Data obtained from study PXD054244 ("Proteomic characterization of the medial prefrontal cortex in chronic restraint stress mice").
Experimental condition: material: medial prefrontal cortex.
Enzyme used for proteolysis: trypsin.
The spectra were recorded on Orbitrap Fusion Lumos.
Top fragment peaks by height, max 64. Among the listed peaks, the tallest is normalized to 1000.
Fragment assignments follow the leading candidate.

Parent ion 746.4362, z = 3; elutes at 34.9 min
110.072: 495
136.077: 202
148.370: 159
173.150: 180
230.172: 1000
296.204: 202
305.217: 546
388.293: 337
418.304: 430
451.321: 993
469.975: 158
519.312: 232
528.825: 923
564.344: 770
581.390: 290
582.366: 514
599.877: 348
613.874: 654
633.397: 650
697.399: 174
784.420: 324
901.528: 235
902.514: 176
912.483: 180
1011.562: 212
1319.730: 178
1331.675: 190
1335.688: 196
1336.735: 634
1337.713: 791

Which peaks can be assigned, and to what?
451.321: y1
528.825: b4^2
564.344: b5^2
613.874: b6^2
305.217: cleaved tag
582.366: y2
784.420: y4
1011.562: y6
1335.688: y10-18
912.483: y5
697.399: y3

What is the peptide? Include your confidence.
[TMTpro]-K[TMTpro]FGDAVVQSDMK[TMTpro]
ID confidence: 0.99

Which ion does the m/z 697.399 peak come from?
Ion: y3. m/z: 697.399. Corresponds to the last 3 residues (DMK), charge 1+.

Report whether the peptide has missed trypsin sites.
1 found, after K1.